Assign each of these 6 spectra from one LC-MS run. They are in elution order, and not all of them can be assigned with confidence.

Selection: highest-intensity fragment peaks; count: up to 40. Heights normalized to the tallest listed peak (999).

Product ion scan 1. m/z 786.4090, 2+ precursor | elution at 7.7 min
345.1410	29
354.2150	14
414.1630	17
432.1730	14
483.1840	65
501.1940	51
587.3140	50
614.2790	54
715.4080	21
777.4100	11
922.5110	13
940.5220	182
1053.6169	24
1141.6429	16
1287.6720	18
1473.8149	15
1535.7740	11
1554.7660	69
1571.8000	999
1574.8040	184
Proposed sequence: [Formyl]-SQTSSIPQKPQTNK (confidence 35%)
Fragment ions: b3 (345.1410), internal PQK (354.2150), b4-H2O (414.1630), b4 (432.1730), b5-H2O (501.1940), y5 (587.3140), b6-H2O (614.2790), y6 (715.4080), y8-H2O (922.5110), y8 (940.5220), p (1571.8000)

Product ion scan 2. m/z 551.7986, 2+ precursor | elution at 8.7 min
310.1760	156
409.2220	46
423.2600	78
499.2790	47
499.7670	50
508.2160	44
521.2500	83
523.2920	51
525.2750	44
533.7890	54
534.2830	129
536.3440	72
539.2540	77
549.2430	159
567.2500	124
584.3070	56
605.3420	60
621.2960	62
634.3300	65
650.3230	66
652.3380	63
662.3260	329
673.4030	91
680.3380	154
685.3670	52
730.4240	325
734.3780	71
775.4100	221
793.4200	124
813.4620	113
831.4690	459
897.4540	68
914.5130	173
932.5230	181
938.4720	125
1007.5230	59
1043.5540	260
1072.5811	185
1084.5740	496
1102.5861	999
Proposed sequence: ST[Dehydrated]TTGHLIYK (confidence 45%); or S[Dehydrated]TTTGHLIYK (confidence 35%); or STT[Dehydrated]TGHLIYK (confidence 10%)
The peaks do not settle the modification site.
Fragment ions (best match): y2 (310.1760), internal TGHL (409.2220), y3 (423.2600), y9-H2O++ (499.2790), y9-NH3++ (499.7670), y4 (536.3440), a6 (539.2540), b6-H2O (549.2430), b6 (567.2500), a7 (652.3380), b7-H2O (662.3260), y5 (673.4030), b7 (680.3380), y6 (730.4240), b8-H2O (775.4100), b8 (793.4200), y7-H2O (813.4620), y7 (831.4690), y8-H2O (914.5130), y8 (932.5230), b9-H2O (938.4720), p (1102.5861)

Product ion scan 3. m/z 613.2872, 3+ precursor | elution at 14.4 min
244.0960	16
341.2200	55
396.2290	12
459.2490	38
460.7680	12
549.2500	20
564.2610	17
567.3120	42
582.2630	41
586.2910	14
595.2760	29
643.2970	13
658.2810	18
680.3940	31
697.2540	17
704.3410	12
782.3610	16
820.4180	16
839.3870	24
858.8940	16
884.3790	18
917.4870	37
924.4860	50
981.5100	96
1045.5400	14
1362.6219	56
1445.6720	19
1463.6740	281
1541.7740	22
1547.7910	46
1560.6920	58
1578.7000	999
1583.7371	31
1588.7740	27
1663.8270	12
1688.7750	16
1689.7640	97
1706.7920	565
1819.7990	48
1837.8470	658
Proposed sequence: not identified

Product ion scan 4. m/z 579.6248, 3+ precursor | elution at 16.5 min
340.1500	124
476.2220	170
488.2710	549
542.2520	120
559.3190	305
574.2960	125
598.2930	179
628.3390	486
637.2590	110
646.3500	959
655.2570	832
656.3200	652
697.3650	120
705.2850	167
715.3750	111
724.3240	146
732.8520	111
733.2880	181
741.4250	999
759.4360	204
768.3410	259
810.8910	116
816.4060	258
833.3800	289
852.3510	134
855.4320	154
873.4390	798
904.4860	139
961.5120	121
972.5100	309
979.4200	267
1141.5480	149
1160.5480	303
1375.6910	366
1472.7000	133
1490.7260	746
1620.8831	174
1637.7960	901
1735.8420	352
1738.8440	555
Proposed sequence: no confident match

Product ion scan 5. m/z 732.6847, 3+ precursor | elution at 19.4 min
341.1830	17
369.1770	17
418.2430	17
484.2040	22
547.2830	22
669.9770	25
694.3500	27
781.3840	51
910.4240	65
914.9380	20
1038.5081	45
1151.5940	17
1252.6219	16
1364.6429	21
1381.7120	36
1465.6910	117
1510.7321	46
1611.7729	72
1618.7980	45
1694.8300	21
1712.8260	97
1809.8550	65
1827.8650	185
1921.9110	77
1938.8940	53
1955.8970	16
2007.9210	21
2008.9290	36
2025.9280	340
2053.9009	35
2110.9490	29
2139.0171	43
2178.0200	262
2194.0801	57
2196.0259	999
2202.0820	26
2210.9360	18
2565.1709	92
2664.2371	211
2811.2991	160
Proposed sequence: GLSED[Dehydrated]TTEETLKESFEGSVR (confidence 45%); or GLSEDT[Dehydrated]TEETLKESFEGSVR (confidence 15%); or GLSE[Dehydrated]DTTEETLKESFEGSVR (confidence 15%); or GLS[Dehydrated]EDTTEETLKESFEGSVR (confidence 10%)
The peaks do not settle the modification site.
Fragment ions (best match): b4-H2O (369.1770), y4 (418.2430), b5 (484.2040), y5 (547.2830), y6 (694.3500), y7 (781.3840), y8 (910.4240), y9 (1038.5081), y10 (1151.5940), y12-NH3 (1364.6429), y12 (1381.7120), y13 (1510.7321), y14 (1611.7729), y15-H2O (1694.8300), y15 (1712.8260), y16 (1809.8550), y17 (1938.8940), y18-H2O (2007.9210), y18-NH3 (2008.9290), y18 (2025.9280), y19 (2139.0171), p (2196.0259)

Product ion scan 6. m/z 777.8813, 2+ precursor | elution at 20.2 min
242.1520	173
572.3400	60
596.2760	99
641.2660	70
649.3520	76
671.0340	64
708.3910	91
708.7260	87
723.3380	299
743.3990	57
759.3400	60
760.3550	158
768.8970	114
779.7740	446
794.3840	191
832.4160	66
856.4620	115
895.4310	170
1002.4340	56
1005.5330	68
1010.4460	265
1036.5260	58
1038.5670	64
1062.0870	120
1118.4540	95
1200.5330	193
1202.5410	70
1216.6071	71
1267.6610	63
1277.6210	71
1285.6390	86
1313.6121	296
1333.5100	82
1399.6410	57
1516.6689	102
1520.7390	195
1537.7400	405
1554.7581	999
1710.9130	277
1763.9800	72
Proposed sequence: LQIW[Trp->Kynurenin]DTAGQESFR (confidence 90%)
Fragment ions: b2 (242.1520), y6 (723.3380), y7 (794.3840), b7 (832.4160), y8 (895.4310), y9 (1010.4460), y10 (1200.5330), y11 (1313.6121), p (1554.7581)

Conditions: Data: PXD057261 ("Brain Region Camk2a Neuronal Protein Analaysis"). Taxon: Mus musculus. Camk2a+ excitatory neurons in mice were labelled in vivo with a cell-type-specific BONCAT tool (mutant PheRS expressed under Camk2a-Cre), brain regions were dissected, and labelled nascent proteins were enriched and analysed by LC-MS. These runs compare cortex from a BONCAT transgenic mouse with a wild-type background control to identify labelled neuronal proteins. Protease: trypsin. Measured on timsTOF Pro.